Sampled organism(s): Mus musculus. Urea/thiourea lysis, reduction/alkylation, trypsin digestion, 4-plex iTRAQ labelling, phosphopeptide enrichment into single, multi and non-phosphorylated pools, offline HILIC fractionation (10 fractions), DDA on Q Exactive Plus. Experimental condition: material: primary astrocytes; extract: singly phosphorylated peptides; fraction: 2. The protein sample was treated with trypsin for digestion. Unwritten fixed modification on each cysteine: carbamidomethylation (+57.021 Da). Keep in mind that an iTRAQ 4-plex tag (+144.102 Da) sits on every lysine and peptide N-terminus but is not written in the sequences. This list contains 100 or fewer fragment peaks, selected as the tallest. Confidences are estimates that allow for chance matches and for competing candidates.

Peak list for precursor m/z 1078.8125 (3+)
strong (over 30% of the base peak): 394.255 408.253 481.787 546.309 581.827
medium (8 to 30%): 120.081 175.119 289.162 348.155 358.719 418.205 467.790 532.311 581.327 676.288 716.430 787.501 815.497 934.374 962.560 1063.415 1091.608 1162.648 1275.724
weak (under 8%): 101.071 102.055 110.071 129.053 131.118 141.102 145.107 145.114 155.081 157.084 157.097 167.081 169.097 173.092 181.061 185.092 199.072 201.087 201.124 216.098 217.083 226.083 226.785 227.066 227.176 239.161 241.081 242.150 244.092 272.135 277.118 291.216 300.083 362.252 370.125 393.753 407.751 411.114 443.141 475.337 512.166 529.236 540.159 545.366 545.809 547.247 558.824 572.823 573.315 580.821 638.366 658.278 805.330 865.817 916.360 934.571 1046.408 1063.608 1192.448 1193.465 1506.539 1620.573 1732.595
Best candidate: AKGGNVFEALIQDDS(ph)EEEEEEEENR
Estimated probability: 99%
Chemical formula: C125[13C]6H205N34[15N]2O57P; Monoisotopic mass: 3233.4129 Da; Error: +0.9 ppm; Share of listed intensity explained: 76%; Bond coverage: 16 of 24; From protein: ATP-binding cassette sub-family F member 1 (Abcf1, Q6P542); Residues: 124-148; Protein's organism: Mus musculus; Measured neutral mass: 3233.416 Da; Residues whose order the peaks leave open: A1-G3, G4-N5, I11-E16
Marked peaks: 175.119 (y1) | 289.162 (y2) | 418.205 (y3) | 547.247 (y4) | 676.288 (y5) | 805.330 (y6) | 934.374 (y7) | 1063.415 (y8) | 1192.448 (y9) | 545.366 (b3) | 716.430 (b5) | 358.719 (b5^2) | 815.497 (b6) | 408.253 (b6^2) | 962.560 (b7) | 481.787 (b7^2) | 1091.608 (b8) | 546.309 (b8^2) | 1162.648 (b9) | 581.827 (b9^2) | 1275.724 (b10) | 638.366 (b10^2) | 272.135 (y2-17) | 529.236 (y4-18) | 658.278 (y5-18) | 916.360 (y7-18) | 1620.573 (y13-98) | 572.823 (b9-18^2) | 573.315 (b9-17^2) | 787.501 (a6) | 934.571 (a7) | 1063.608 (a8) | 173.092 (int. EA-28) | 201.087 (int. EA) | 216.098 (int. QD-28) | 227.176 (int. LI) | 242.150 (int. IQ) | 244.092 (int. QD) | 277.118 (int. FE) | 348.155 (int. FEA) | 101.071 (immonium Q) | 102.055 (immonium E) | 120.081 (immonium F)